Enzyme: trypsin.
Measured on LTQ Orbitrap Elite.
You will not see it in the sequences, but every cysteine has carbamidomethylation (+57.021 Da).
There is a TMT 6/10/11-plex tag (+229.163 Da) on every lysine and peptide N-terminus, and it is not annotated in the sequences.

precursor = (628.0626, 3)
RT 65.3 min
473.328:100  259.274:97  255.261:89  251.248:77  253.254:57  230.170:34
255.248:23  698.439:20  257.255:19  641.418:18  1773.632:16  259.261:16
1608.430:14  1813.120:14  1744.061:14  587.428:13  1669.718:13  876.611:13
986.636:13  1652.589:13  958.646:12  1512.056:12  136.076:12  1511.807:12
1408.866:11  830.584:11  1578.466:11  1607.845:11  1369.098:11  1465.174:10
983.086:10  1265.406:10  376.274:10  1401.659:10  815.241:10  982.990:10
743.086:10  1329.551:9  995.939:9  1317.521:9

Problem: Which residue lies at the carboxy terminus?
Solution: The residue is lysine (K).

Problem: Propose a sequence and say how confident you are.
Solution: KIASQPTGPAPK (confident, 99%)

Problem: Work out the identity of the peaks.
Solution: y1 = 376.274 | y2 = 473.328 | y4 = 641.418 | y5 = 698.439 | b1 = 587.428 | b5 = 986.636 | a5 = 958.646 | cleaved tag = 230.170

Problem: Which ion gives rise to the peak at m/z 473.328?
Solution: m/z 473.328 is assigned as y2, that is, the last 2 residues (PK), charge 1+.